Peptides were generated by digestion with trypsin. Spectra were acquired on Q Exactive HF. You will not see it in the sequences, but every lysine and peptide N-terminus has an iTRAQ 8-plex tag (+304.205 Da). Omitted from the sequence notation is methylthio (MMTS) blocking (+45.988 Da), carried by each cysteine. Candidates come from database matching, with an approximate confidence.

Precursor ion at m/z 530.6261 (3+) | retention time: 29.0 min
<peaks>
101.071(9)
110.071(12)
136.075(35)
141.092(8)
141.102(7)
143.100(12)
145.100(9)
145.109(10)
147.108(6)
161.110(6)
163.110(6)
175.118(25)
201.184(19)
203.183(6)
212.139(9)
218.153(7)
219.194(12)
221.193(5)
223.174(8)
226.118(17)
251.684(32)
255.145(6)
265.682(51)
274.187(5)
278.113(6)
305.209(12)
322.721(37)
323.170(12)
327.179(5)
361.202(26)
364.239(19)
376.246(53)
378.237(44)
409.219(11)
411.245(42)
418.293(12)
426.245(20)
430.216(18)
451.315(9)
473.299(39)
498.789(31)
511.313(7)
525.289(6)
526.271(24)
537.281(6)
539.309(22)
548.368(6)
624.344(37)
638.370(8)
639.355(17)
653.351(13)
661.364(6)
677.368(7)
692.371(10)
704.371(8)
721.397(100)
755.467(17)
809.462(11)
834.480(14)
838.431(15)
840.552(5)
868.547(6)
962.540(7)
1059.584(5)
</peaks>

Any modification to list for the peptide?
Yes. Modification(s): deamidation on N8.

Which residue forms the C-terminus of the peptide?
Arginine [R].

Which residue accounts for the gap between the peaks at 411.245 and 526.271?
The spacing of 115.026 matches asparagine (N) with deamidation, whose residue mass is 115.027.

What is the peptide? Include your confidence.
{"AYNQGLIN(deam)HVR": 0.99}

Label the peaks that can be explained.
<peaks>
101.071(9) Imm-Q
110.071(12) Imm-H
136.075(35) Imm-Y
141.092(8) ?
141.102(7) ?
143.100(12) ?
145.100(9) ?
145.109(10) ?
147.108(6) ?
161.110(6) ?
163.110(6) ?
175.118(25) y1
201.184(19) ?
203.183(6) ?
212.139(9) ?
218.153(7) ?
219.194(12) ?
221.193(5) ?
223.174(8) ?
226.118(17) ?
251.684(32) ?
255.145(6) ?
265.682(51) ?
274.187(5) y2
278.113(6) ?
305.209(12) intact tag
322.721(37) ?
323.170(12) ?
327.179(5) ?
361.202(26) ?
364.239(19) ?
376.246(53) b1
378.237(44) ?
409.219(11) ?
411.245(42) y3
418.293(12) ?
426.245(20) ?
430.216(18) ?
451.315(9) ?
473.299(39) ?
498.789(31) ?
511.313(7) a2
525.289(6) ?
526.271(24) y4
537.281(6) ?
539.309(22) b2
548.368(6) ?
624.344(37) ?
638.370(8) ?
639.355(17) y5
653.351(13) b3
661.364(6) ?
677.368(7) ?
692.371(10) ?
704.371(8) ?
721.397(100) ?
755.467(17) ?
809.462(11) y7
834.480(14) ?
838.431(15) b5
840.552(5) ?
868.547(6) ?
962.540(7) ?
1059.584(5) ?
</peaks>

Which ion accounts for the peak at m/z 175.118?
Peak at m/z 175.118, assigned y1: the last residue (R), charge 1+.